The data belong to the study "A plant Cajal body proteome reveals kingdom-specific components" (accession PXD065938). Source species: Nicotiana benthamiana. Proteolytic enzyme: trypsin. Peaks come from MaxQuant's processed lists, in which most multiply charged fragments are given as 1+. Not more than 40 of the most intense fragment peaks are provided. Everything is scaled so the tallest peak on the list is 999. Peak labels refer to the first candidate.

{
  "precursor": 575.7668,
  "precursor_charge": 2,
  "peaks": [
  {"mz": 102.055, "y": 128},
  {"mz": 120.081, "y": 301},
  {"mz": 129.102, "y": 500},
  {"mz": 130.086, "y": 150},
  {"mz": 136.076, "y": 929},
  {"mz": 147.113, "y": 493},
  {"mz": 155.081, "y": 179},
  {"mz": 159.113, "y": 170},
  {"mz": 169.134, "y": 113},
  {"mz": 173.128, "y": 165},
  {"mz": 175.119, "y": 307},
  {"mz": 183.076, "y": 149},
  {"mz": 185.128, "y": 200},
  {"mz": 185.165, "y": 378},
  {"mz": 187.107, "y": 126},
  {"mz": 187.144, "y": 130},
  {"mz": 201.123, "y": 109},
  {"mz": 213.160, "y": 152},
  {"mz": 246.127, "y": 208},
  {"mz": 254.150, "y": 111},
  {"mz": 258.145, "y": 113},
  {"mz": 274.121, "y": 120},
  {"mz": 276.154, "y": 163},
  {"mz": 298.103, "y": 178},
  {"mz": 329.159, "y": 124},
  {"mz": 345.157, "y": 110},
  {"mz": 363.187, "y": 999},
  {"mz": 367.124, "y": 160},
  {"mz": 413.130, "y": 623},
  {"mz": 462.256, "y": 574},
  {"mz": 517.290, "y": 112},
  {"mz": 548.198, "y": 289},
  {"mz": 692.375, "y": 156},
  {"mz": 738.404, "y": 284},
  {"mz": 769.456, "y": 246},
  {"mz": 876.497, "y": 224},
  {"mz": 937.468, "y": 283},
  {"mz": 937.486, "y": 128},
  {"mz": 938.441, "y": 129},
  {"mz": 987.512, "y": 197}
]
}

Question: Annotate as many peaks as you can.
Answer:
147.113	y1+
276.154	y2+
363.187	y3+
462.256	y4+
738.404	y6+
183.076	b2+
298.103	b3+
413.130	b4+
129.102	y1-H2O+
130.086	y1-NH3+
258.145	y2-H2O+
155.081	a2+
159.113	int VS-CO
185.165	int LV-CO
187.107	int VS
213.160	int LV
102.055	Imm-E
136.076	Imm-Y

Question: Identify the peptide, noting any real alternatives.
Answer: (pyro)-QADDYLVSEK - 99%

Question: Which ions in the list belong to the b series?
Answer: b2, b3 and b4.